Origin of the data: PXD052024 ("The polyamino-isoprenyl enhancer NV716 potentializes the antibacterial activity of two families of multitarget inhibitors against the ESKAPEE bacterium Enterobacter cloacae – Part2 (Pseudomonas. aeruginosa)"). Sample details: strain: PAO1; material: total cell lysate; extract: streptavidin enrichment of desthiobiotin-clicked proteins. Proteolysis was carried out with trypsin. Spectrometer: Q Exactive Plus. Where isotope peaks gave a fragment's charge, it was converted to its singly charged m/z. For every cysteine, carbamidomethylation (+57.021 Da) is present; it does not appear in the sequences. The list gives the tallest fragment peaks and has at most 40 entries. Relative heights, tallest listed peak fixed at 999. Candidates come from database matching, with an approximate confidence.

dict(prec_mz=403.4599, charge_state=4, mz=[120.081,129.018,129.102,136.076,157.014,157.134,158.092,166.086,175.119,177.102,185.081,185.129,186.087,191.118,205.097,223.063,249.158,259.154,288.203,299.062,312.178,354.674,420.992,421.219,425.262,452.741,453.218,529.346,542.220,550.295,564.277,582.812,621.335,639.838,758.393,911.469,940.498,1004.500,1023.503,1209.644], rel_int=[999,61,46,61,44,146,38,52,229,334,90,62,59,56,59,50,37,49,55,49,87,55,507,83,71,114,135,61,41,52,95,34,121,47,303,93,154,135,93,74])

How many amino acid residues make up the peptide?
Number of residues: 14.

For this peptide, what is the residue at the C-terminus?
Arginine (R).

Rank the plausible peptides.
FGQNFLHDAGVIHR
Confidence: confident, 99%

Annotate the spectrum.
m/z 175.119: y1
m/z 312.178: y2
m/z 425.262: y3
m/z 452.741: y8++
m/z 582.812: y10++
m/z 639.838: y11++
m/z 205.097: b2
m/z 158.092: y1-NH3
m/z 177.102: a2
m/z 186.087: internal-GQ
m/z 120.081: F immonium

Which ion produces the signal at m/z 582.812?
m/z 582.812 is y10++: the last 10 residues (FLHDAGVIHR), charge 2+.

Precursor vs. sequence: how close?
From the calculated m/z, 403.4601, an error of -0.5 ppm follows.

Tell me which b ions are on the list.
b2.